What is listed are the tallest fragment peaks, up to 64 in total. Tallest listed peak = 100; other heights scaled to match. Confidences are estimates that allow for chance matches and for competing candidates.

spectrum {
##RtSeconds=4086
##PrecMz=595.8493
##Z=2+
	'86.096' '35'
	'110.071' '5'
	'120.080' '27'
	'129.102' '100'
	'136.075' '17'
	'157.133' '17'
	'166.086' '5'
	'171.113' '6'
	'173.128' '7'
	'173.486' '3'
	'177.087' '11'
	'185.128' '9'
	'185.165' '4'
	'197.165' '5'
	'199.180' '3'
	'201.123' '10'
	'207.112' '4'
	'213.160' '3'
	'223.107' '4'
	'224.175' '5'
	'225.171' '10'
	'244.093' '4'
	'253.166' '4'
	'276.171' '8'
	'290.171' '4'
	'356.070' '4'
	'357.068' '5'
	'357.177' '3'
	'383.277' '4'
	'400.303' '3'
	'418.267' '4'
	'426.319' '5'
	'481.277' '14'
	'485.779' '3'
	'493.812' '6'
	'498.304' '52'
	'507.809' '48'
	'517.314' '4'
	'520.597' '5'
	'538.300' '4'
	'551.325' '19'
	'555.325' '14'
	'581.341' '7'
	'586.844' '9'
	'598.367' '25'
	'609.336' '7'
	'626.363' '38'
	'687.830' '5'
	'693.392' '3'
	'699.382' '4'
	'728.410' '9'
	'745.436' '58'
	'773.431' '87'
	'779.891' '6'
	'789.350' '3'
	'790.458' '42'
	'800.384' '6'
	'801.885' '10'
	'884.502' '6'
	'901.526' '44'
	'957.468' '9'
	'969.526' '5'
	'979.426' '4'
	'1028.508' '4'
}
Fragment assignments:
| m/z | ion |
|---|---|
| 177.087 | y2 +SA |
| 290.171 | y3 +L |
| 418.267 | y4 +K |
| 693.392 | y7 +GAF |
| 383.277 | b3 +RLL |
| 498.304 | b4 +D |
| 555.325 | b5 +G |
| 626.363 | b6 +A |
| 773.431 | b7 +F |
| 901.526 | b8 +K |
| 507.809 | b9++ +L |
| 551.325 | b10++ +S |
| 253.166 | b2-NH3 |
| 481.277 | b4-NH3 |
| 538.300 | b5-NH3 |
| 609.336 | b6-NH3 |
| 884.502 | b8-NH3 |
| 598.367 | a6 |
| 745.436 | a7 |
| 586.844 | p-H2O++ |
| 173.128 | internal LS-CO |
| 201.123 | internal LS |
| 244.093 | internal DGA |
| 276.171 | internal FK |
| 357.177 | internal LDGA |
| 86.096 | imm L/I |
| 120.080 | imm F |
Likeliest peptide: RLLDGAFKLSA [99%]
Mods: none
Calculated mass: 1189.6819 Da
Bonds covered: 8 of 10
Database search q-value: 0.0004
Species: Homo sapiens
Measured neutral mass: 1189.684 Da

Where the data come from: The sample is from Homo sapiens. The sample: run type: fraction series; strain: SK-N-MC expressing HLA-A*02:01; material: cells; health: Ewing sarcoma; treatment: interferon gamma; dose: 100 IU/mL; time: 24 h; extract: HLA class I peptides (bb7.2 immunoprecipitation); fraction: 3. No protease step here; the peptides were measured undigested. Instrument used: Orbitrap Fusion. Fragmentation used: HCD.